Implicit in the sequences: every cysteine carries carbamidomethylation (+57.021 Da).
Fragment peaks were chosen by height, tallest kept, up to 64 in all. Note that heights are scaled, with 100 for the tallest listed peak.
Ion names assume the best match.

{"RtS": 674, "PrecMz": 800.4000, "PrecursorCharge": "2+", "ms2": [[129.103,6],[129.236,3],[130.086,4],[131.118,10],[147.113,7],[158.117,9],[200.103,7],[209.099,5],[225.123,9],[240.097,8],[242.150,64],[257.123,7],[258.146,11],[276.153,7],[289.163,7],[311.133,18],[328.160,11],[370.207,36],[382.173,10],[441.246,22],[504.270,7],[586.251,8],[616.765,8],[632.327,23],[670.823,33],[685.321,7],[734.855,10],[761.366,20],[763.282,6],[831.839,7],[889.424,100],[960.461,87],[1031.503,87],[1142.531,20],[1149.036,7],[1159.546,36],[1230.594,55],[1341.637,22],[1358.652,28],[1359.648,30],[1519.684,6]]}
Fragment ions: 147.11 (y1 +K); 276.15 (y2 +E); 504.27 (y4 +EV); 632.33 (y5 +Q); 761.37 (y6 +E); 889.42 (y8 +GA); 960.46 (y9 +A); 1031.50 (y10 +A); 1159.55 (y11 +Q); 1230.59 (y12 +A); 1358.65 (y13 +Q); 242.15 (b2 +LQ); 370.21 (b3 +Q); 441.25 (b4 +A); 129.10 (y1-H2O); 130.09 (y1-NH3); 258.15 (y2-H2O); 1142.53 (y11-NH3); 1341.64 (y13-NH3); 670.82 (y13-H2O++); 734.86 (y14-H2O++); 225.12 (b2-NH3); 200.10 (QA internal); 257.12 (QQ internal); 328.16 (QQA internal); 1359.65 (y13 isotope)
Possible sequences:
1. LQQAQAAGAEQEVEK (confidence 0.99)
Modified residues: none | Elemental formula: C66H110N20O26 | Precursor mass error: -2.9 ppm | Backbone bonds with an ion: 11 of 14 | Protein: Flap endonuclease 1 (FEN1, P39748) | Species: Homo sapiens | Measured neutral mass: 1598.785 Da | Residues the ladder does not order: L1-Q2, G8-A9, E12-V13

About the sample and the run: The sample was taken from Homo sapiens. Experimental condition: run type: fraction series; strain: HEK293; material: cells; fraction: 03. Note that fragmentation was by HCD.